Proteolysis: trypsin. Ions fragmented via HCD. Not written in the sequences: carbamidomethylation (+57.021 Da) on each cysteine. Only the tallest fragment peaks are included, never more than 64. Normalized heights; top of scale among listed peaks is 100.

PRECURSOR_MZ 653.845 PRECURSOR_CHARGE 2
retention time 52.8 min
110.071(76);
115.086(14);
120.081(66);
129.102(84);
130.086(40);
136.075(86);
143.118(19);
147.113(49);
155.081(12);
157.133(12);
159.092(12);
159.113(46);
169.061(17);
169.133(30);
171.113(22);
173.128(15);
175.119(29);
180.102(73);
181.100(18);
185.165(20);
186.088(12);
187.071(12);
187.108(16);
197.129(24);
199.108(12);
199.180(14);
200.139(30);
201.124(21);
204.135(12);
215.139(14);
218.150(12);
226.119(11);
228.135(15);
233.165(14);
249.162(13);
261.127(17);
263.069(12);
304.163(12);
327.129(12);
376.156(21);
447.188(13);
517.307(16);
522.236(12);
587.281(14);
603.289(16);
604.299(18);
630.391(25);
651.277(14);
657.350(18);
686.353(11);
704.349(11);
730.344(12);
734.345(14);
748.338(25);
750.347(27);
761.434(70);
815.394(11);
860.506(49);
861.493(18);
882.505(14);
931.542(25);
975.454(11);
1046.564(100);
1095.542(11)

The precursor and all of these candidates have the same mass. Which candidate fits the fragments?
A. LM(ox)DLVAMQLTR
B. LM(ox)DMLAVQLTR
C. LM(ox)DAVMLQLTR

C
Matched b and y ions stand at 6 for A, 6 for B and 10 for C.

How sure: secure
Peak identities:
175.119	y1+
197.129	b2-CH4SO+
261.127	b2+
376.156	b3+
447.188	b4+
517.307	y4+
630.391	y5+
761.434	y6+
860.506	y7+
931.542	y8+
1046.564	y9+